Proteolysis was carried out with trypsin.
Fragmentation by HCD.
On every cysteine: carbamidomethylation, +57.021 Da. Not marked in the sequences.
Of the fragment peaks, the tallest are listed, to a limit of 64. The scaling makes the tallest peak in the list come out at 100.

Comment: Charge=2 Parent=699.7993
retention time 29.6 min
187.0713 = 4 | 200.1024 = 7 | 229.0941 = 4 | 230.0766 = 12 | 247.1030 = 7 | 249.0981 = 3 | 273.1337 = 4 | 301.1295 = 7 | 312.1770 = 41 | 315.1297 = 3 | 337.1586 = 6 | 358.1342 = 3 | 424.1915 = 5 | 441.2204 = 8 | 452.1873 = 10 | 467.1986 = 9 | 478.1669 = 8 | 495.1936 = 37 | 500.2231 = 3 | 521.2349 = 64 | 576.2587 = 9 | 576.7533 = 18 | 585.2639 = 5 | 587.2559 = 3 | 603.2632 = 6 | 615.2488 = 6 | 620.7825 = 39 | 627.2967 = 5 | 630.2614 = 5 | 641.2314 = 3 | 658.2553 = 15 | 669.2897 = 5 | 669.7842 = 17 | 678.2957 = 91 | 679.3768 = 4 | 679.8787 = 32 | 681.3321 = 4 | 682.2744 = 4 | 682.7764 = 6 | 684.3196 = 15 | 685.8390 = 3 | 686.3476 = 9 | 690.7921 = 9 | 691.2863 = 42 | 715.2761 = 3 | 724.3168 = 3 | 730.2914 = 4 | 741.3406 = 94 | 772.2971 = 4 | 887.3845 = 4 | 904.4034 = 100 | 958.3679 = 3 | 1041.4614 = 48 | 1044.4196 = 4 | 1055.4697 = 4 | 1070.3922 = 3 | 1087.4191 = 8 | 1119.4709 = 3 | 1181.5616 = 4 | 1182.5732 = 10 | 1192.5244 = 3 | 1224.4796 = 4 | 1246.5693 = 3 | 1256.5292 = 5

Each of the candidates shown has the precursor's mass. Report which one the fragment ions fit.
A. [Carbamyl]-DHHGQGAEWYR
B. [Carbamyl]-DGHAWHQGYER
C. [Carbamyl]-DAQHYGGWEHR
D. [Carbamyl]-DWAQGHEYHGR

The answer is [Carbamyl]-DAQHYGGWEHR, option C.

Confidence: 99%
Peak assignments: 200.1024 is int AQ, 230.0766 is b2, 273.1337 is int HY-CO, 301.1295 is int HY, 312.1770 is y2, 337.1586 is int AQH, 358.1342 is b3, 424.1915 is y3-NH3, 441.2204 is y3, 467.1986 is a4, 478.1669 is b4-NH3, 495.1936 is b4, 500.2231 is int AQHY, 521.2349 is y8++, 576.2587 is y9-H2O++, 576.7533 is y9-NH3++, 585.2639 is y9++, 620.7825 is y10++, 627.2967 is y4, 630.2614 is a5, 641.2314 is b5-NH3, 658.2553 is b5, 684.3196 is y5, 690.7921 is p-H2O++, 691.2863 is p-NH3++, 715.2761 is b6, 724.3168 is y6-NH3, 741.3406 is y6, 772.2971 is b7, 887.3845 is y7-NH3, 904.4034 is y7, 1041.4614 is y8, 1070.3922 is b9-NH3, 1087.4191 is b9, 1224.4796 is b10